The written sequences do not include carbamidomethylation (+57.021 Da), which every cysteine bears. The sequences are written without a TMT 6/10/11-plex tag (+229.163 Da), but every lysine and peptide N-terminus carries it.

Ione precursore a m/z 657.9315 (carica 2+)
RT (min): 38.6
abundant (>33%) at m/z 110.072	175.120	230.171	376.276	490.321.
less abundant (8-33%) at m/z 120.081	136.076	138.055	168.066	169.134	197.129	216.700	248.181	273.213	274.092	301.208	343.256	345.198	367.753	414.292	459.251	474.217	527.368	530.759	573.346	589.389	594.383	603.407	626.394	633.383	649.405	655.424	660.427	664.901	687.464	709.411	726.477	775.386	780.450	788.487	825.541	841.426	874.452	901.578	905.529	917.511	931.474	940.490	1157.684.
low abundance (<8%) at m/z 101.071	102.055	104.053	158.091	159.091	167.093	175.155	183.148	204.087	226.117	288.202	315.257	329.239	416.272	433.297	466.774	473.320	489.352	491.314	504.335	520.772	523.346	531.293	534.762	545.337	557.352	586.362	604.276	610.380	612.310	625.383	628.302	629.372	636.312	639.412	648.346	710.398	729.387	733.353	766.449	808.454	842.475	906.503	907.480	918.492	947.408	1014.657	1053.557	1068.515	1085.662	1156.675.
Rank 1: ALLQAVNK (high)
Chemical formula: C54[13C]8H109N13[15N]2O15; Calculated mass: 1313.8437 Da; Error: +3.6 ppm; Matched intensity: 27%; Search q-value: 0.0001; Species: Rattus norvegicus; Observed mass: 1313.848 Da
Explained peaks: 376.28 -> y1, 490.32 -> y2, 589.39 -> y3, 660.43 -> y4, 788.49 -> y5, 901.58 -> y6, 1014.66 -> y7, 301.21 -> b1, 414.29 -> b2, 726.48 -> b5, 825.54 -> b6, 273.21 -> a1, 101.07 -> imm(Q), 230.17 -> cleaved tag

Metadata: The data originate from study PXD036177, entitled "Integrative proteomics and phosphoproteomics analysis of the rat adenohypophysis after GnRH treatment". The origin of the sample is Rattus norvegicus. Experimental condition: material: adenohypophysis; multiplexed conditions: negative control and GnRH (gonadorelin) treated. Proteolysis: trypsin. Tandem mass spectra were obtained on Q Exactive HF by means of HCD fragmentation.